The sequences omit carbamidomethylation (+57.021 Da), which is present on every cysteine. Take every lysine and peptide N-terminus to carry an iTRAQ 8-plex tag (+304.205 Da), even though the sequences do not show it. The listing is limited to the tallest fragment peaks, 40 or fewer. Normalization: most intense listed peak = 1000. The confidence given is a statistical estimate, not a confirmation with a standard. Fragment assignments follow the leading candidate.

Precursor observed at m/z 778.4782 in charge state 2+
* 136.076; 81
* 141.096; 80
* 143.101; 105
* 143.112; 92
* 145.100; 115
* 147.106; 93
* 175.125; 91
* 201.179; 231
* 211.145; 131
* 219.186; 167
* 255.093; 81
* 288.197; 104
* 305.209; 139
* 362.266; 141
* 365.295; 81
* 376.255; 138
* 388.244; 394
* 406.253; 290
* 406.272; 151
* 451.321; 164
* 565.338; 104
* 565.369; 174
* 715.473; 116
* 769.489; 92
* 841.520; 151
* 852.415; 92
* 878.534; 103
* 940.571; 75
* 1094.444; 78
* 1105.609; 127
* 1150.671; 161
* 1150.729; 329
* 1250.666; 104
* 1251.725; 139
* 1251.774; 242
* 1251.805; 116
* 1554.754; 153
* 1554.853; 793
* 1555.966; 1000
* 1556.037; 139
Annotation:
451.321: y1 +K
565.369: y2 +N
841.520: y4 +YL
940.571: y5 +V
1150.729: y7 +PL
406.253: b1 +T
715.473: b4 +PLV
878.534: b5 +Y
769.489: parent-H2O^2
136.076: imm Y
Sequence: TPLVYLNK - 0.99
Elemental formula: C59[13C]14H122N16[15N]2O18 | Monoisotopic mass: 1554.9595 Da | Precursor error: -11.3 ppm | Share of listed intensity explained: 22% | Bond coverage: 6 of 7 | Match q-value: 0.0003 | Residues whose order the peaks leave open: P2-L3

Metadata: Biological source: Arachis hypogaea. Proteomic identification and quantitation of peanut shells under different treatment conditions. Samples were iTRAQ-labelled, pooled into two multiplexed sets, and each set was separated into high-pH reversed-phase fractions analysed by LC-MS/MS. Conditions of this sample: run type: fraction series; material: shell; extract: high-pH reversed-phase peptide fraction; itraq channels: mixed treatment conditions. Digest: trypsin. MS used: TripleTOF 5600.